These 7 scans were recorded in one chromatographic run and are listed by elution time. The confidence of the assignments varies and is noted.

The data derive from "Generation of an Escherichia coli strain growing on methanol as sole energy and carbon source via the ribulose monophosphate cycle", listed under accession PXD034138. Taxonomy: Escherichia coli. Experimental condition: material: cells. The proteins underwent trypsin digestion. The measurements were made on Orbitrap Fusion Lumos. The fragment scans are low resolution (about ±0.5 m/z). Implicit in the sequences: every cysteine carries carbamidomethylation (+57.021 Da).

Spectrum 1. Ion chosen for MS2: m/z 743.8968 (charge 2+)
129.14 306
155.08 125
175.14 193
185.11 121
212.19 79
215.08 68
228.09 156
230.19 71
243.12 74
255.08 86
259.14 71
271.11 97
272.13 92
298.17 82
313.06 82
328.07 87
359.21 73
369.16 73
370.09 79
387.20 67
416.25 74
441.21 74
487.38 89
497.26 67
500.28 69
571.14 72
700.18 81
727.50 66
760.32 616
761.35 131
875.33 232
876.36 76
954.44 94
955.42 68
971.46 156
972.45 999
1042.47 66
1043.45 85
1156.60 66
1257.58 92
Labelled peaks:
  175.14 y1
  272.13 y2
  359.21 y3
  760.32 y7
  875.33 y8
  972.45 y9
  1043.45 y10
  1156.60 y11
  1257.58 y12
  230.19 b2
  727.50 b7
  255.08 y2-NH3
  954.44 y9-H2O
  212.19 b2-H2O
  313.06 b3-H2O
  497.26 b5-H2O
  416.25 a4
  761.35 y7 isotope
  876.36 y8 isotope
ID: KTTLAPN(+0.98)TQTASPR
P(correct): 0.90
Other candidates: KTTLAPNTQ(+0.98)TASPR, probability 0.05
The doubt is over which residue is modified.
Backbone bonds with an ion: 9 of 13
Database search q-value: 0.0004
Measured neutral mass: 1485.779 Da
Residues the ladder does not order: K1-T2, T8-A11

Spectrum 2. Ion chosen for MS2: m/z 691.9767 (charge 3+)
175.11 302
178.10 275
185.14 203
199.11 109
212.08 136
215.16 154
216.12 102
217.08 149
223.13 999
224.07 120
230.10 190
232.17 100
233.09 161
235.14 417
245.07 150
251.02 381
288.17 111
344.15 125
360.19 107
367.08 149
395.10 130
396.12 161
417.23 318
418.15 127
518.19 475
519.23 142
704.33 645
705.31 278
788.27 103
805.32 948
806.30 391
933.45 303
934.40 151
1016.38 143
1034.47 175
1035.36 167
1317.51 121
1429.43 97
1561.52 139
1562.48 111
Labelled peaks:
  175.11 y1
  232.17 y2
  360.19 y3
  417.23 y4
  518.19 y5
  704.33 y6
  805.32 y7
  933.45 y8
  1034.47 y9
  1317.51 y12
  1561.52 y14
  251.02 b2
  215.16 y2-NH3
  788.27 y7-NH3
  233.09 b2-H2O
  396.12 b3-H2O
  223.13 a2
  519.23 y5 isotope
  705.31 y6 isotope
  806.30 y7 isotope
  934.40 y8 isotope
  1562.48 y14 isotope
ID: YSYVDEN(-17.03)GETKTWTGQGR
P(correct): 0.70
Other candidates: anything else, probability 0.30
Measured neutral mass: 2072.908 Da

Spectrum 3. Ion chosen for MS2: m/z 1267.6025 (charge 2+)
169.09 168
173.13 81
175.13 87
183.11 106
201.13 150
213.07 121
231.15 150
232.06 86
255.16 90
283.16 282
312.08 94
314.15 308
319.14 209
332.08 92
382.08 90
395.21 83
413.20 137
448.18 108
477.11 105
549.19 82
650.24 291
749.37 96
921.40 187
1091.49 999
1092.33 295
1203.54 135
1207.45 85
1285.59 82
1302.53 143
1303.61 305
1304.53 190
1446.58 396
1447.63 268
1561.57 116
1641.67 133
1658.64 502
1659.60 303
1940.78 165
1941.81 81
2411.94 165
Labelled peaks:
  175.13 y1
  232.06 y2
  319.14 y3
  448.18 y4
  549.19 y5
  650.24 y6
  749.37 y7
  921.40 y9
  1091.49 y11
  1303.61 y13
  1447.63 y15
  1561.57 y16
  1658.64 y17
  1940.78 y20
  201.13 b2
  1285.59 y13-H2O
  1641.67 y17-NH3
  183.11 b2-H2O
  312.08 b3-H2O
  413.20 b4-H2O
  173.13 a2
  1203.54 a12
  1092.33 y11 isotope
  1304.53 y13 isotope
  1659.60 y17 isotope
  1941.81 y20 isotope
ID: VTETYPANPNGSPN(+0.98)GITAVTTESGR
P(correct): 0.70
Other candidates: VTETYPANPN(+0.98)GSPNGITAVTTESGR, probability 0.25
The doubt is over which residue is modified.
Species: Escherichia coli
Measured neutral mass: 2533.190 Da

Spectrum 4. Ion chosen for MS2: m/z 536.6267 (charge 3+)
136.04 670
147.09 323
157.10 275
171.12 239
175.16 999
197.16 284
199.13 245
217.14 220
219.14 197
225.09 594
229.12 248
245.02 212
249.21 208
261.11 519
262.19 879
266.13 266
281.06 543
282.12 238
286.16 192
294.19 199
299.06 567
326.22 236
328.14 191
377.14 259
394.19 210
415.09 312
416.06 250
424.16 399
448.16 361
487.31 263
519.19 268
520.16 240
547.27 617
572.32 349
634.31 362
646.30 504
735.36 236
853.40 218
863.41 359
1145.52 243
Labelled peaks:
  175.16 y1
  262.19 y2
  377.14 y3
  448.16 y4
  225.09 y4++
  547.27 y5
  646.30 y6
  519.19 y9++
  328.14 b2
  572.32 b4
  735.36 b5
  863.41 b6
  157.10 y1-H2O
  245.02 y2-NH3
  136.04 immonium Y
ID: (+43.01)-KRPFYQVVVADSR
P(correct): 0.70
Other candidates: K(+43.01)RPFYQVVVADSR, probability 0.10; anything else, probability 0.20
The doubt is over which residue is modified.
Measured neutral mass: 1606.858 Da

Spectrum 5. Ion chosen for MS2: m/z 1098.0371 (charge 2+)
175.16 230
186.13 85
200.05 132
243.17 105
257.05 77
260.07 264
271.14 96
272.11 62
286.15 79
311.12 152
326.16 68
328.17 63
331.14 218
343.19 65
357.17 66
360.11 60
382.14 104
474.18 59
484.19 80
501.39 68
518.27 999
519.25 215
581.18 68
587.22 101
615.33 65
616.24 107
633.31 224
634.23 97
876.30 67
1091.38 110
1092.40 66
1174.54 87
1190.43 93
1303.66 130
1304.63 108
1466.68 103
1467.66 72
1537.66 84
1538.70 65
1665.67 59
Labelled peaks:
  175.16 y1
  360.11 y3
  518.27 y5
  633.31 y6
  876.30 y8
  1091.38 y10
  1190.43 y11
  1303.66 y12
  1466.68 y13
  1537.66 y14
  1665.67 y15
  260.07 b2
  331.14 b3
  286.15 y2-NH3
  343.19 y3-NH3
  501.39 y5-NH3
  615.33 y6-H2O
  616.24 y6-NH3
  243.17 b2-NH3
  587.22 y11-H2O++ or y11-NH3++
  519.25 y5 isotope
  634.23 y6 isotope
  1092.40 y10 isotope
  1304.63 y12 isotope
  1467.66 y13 isotope
  1538.70 y14 isotope
ID: MQAAGAQAYLVNTGWN(+0.98)GTGKR
P(correct): 0.98
Backbone bonds with an ion: 13 of 20
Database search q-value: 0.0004
Species: Escherichia coli
Measured neutral mass: 2194.060 Da
Residues the ladder does not order: M1-Q2, A4-A6, N12-T13, G14-W15, G17-T18, G19-K20

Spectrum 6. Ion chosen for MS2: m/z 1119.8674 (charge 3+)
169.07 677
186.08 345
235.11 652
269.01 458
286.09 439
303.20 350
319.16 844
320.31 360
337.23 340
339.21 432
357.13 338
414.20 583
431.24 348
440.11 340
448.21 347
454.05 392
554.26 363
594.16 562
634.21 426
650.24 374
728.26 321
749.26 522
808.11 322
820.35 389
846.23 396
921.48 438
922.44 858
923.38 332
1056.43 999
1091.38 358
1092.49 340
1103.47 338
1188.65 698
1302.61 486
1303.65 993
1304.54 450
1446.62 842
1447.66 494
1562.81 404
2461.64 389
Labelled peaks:
  319.16 y3
  448.21 y4
  650.24 y6
  749.26 y7
  820.35 y8
  921.48 y9
  1091.38 y11
  1303.65 y13
  1447.66 y15
  922.44 y19++
  1103.47 y22++
  1446.62 b28-H2O++
  235.11 a2
  1304.54 y13 isotope
ID: YVDNFGKVTETYPANPNGSPN(+0.98)GITAVTTESGR
P(correct): 0.40
Other candidates: YVDNFGKVTETYPANPN(+0.98)GSPNGITAVTTESGR, probability 0.35; anything else, probability 0.25
The doubt is over which residue is modified.
Measured neutral mass: 3356.580 Da

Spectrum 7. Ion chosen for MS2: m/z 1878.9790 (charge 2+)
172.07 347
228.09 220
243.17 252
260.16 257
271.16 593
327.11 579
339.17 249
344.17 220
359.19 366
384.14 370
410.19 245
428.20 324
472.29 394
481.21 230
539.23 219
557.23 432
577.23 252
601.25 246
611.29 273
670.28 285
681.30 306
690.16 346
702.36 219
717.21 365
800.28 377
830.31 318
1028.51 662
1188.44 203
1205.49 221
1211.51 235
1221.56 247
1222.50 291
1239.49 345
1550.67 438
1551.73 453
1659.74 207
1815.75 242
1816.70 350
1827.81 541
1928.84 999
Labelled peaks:
  260.16 y2
  359.19 y3
  472.29 y4
  601.25 y5
  702.36 y6
  830.31 y7
  1028.51 y9
  1188.44 y10
  1659.74 y15
  1827.81 y17
  172.07 b2
  271.16 b3
  384.14 b4
  611.29 b6
  1239.49 b12
  1550.67 b15
  1815.75 b17
  1928.84 b18
  481.21 b5-NH3
  681.30 b7-NH3
  1221.56 b12-H2O
  1222.50 b12-NH3
  670.28 a7
  243.17 a3 or y2-NH3
  1551.73 b15 isotope
ID: GNVINLSLGFSHPVDHQLPAGITAECPTQTEIVLK as its M+1 isotope
P(correct): 0.99
Backbone bonds with an ion: 17 of 34
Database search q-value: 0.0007
Species: Escherichia coli
Measured neutral mass: 3755.943 Da (M+1 peak)
Residues the ladder does not order: G1-N2, N5-L6, S7-H12, P13-D15, H16-Q17, P19-A20, G21-E25, P27-T28, L34-K35